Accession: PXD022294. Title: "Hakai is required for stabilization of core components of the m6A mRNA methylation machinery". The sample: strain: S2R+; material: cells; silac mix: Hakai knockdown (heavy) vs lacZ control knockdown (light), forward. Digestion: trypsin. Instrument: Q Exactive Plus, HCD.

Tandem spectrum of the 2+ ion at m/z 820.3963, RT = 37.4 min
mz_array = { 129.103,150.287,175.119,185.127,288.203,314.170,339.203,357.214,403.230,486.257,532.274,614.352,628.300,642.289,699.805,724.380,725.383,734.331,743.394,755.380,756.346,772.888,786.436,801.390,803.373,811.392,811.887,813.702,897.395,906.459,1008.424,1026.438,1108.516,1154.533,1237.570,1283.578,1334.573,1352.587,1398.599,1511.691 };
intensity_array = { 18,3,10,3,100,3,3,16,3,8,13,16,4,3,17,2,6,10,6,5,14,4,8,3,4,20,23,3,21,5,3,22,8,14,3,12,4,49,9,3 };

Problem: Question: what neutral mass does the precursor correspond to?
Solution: Using (m/z − 1.00728) × 2, the mass is 1638.778 Da.

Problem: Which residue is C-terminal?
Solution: Arginine (R).

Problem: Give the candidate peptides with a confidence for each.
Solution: KLDEKEYSDEDLR
ID confidence: 99%
Competing matches: none in contention

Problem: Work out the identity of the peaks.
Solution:
y(1)	175.119
y(2)	288.203
b(3)-H2O	339.203
b(3)	357.214
y(3)	403.230
b(4)	486.257
y(4)	532.274
b(5)	614.352
y(10)²⁺	642.289
y(11)²⁺	699.805
b(6)-H2O	725.383
y(6)	734.331
b(6)	743.394
y(12)²⁺	756.346
precursor-H2O²⁺	811.392
precursor-NH3²⁺	811.887
y(7)	897.395
b(7)	906.459
y(8)-H2O	1008.424
y(8)	1026.438
b(9)	1108.516
y(9)	1154.533
b(10)	1237.570
y(10)	1283.578
b(11)-H2O	1334.573
b(11)	1352.587
y(11)	1398.599
y(12)	1511.691

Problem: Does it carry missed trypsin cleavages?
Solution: missed=2; after K1 and K5.

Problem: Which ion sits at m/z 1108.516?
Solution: Assignment for m/z 1108.516: b(9), i.e. the first 9 residues (KLDEKEYSD), charge 1+.

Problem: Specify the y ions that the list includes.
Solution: y1, y2, y3, y4, y6, y7, y8, y9, y10, y11 and y12.

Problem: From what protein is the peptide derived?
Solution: LD38433p (Dmel\CG5112, Q9VBQ5), residues 106 to 118.